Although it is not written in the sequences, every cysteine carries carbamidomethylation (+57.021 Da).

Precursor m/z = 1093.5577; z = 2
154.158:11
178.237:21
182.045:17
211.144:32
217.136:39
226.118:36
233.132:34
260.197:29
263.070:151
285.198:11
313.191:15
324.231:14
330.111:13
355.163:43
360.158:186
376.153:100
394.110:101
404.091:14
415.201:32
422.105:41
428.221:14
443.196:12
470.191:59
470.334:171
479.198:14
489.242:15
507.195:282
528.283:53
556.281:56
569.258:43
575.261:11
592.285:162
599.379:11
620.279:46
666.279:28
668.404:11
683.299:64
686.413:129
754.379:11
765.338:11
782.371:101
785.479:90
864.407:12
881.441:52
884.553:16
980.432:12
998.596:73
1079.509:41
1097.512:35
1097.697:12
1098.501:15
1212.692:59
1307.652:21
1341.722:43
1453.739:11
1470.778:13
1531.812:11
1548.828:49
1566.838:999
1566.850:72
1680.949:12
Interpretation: LMDM[+15.9949]IPQEDVNVVSEPLIK
Posterior probability: 0.55
Next best: LM[+15.9949]DMIPQEDVNVVSEPLIK [0.45]
The site of the modification is ambiguous.
Observed mass: 2185.101 Da
Ion assignments under the best match:
154.158:11 (none)
178.237:21 (none)
182.045:17 (none)
211.144:32 (internal-IP)
217.136:39 (a2)
226.118:36 (internal-PQ)
233.132:34 (none)
260.197:29 (y2)
263.070:151 (internal-DM[+15.9949])
285.198:11 (none)
313.191:15 (none)
324.231:14 (internal-PLI)
330.111:13 (none)
355.163:43 (internal-PQE)
360.158:186 (b3)
376.153:100 (internal-DM[+15.9949]I)
394.110:101 (internal-MDM[+15.9949])
404.091:14 (none)
415.201:32 (none)
422.105:41 (none)
428.221:14 (none)
443.196:12 (b4-CH4SO)
470.191:59 (internal-PQED)
470.334:171 (y4)
479.198:14 (a4)
489.242:15 (none)
507.195:282 (b4)
528.283:53 (none)
556.281:56 (b5-CH4SO)
569.258:43 (internal-PQEDV)
575.261:11 (none)
592.285:162 (a5)
599.379:11 (y5)
620.279:46 (b5)
666.279:28 (none)
668.404:11 (y6-H2O)
683.299:64 (internal-PQEDVN)
686.413:129 (y6)
754.379:11 (none)
765.338:11 (none)
782.371:101 (none)
785.479:90 (y7)
864.407:12 (none)
881.441:52 (none)
884.553:16 (y8)
980.432:12 (none)
998.596:73 (y9)
1079.509:41 (none)
1097.512:35 (none)
1097.697:12 (none)
1098.501:15 (none)
1212.692:59 (y11)
1307.652:21 (none)
1341.722:43 (y12)
1453.739:11 (none)
1470.778:13 (none)
1531.812:11 (none)
1548.828:49 (y14-H2O)
1566.838:999 (y14)
1566.850:72 (none)
1680.949:12 (none)

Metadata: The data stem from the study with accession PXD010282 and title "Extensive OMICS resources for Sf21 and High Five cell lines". The study's record names Spodoptera frugiperda and Trichoplusia ni. Conditions of this sample: strain: High Five; material: cells; extract: tryptic peptides, high pH reversed-phase prefractionated; method: MaxQuant Andromeda peak list, HCD FTMS. The digestion used trypsin. The peak lists were processed by MaxQuant, which moves fragments of known charge to their 1+ m/z.